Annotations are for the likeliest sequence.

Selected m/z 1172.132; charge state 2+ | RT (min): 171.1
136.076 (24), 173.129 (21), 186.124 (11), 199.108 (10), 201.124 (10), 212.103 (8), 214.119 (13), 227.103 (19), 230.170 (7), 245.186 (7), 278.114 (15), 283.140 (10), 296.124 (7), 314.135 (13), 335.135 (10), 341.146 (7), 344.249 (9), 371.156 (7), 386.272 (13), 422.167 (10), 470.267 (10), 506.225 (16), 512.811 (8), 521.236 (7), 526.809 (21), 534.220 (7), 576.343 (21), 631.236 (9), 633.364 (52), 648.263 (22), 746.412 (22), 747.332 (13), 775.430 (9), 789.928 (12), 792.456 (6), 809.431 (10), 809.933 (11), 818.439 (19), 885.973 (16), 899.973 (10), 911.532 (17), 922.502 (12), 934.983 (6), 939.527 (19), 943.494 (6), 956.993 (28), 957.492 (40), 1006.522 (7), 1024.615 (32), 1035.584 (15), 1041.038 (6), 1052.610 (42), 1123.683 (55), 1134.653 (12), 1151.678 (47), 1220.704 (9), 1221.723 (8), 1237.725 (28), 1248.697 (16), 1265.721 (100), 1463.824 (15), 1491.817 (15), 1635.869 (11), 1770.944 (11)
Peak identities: 245.186 = y2 +LL; 386.272 = b1 +[TMT6plex]-R; 792.456 = b5; 939.527 = b6 +F; 1052.610 = b7 +L; 1151.678 = b8 +V; 1265.721 = b9 +N; 633.364 = b9++; 1491.817 = b11 +PE; 746.412 = b11++; 789.928 = b12++ +S; 1635.869 = b13 +G; 818.439 = b13++; 899.973 = b14++ +Y; 956.993 = b15++ +N; 1006.522 = b16++ +V; 775.430 = b5-NH3; 922.502 = b6-NH3; 1035.584 = b7-NH3; 1134.653 = b8-NH3; 1248.697 = b9-NH3; 809.431 = b13-H2O++; 809.933 = b13-NH3++; 1041.038 = b17-H2O++; 911.532 = a6; 1024.615 = a7; 1123.683 = a8; 1237.725 = a9; 1463.824 = a11; 173.129 = int(SL-CO); 186.124 = int(VN-CO); 199.108 = int(PE-CO); 201.124 = int(SL); 212.103 = int(NP); 214.119 = int(VN); 227.103 = int(PE); 278.114 = int(YN); 296.124 = int(PES-H2O); 314.135 = int(PES); 335.135 = int(GYN); 341.146 = int(NPE); 371.156 = int(PESG); 422.167 = int(SGYN); 534.220 = int(PESGY); 648.263 = int(PESGYN); 136.076 = immonium Y; 230.170 = cleaved tag; 957.492 = b15++ iso1
Proposed sequence: [TMT6plex]-RVYGSFLVNPESGYNVSLL (near certain)
Modified residues: a TMT 6/10/11-plex tag on the N-terminus
Calculated mass: 2342.2473 Da
Bond coverage: 13 of 18
Organism: Homo sapiens
Termini: one end was not made by the enzyme

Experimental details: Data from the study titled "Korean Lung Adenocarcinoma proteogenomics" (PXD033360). Material from Homo sapiens was analysed. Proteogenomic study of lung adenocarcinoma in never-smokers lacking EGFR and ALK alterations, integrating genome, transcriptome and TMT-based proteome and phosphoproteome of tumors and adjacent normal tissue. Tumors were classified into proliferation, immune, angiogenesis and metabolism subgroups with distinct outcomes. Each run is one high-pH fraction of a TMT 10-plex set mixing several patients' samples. Conditions of this sample: material: lung tissue; clinical group: never-smoker lung adenocarcinoma without EGFR or ALK alteration; extract: tryptic peptides, high-pH reversed-phase fraction, global proteome; fraction: 13. The digesting enzyme was trypsin. Note that the data were acquired on Q Exactive with HCD fragmentation.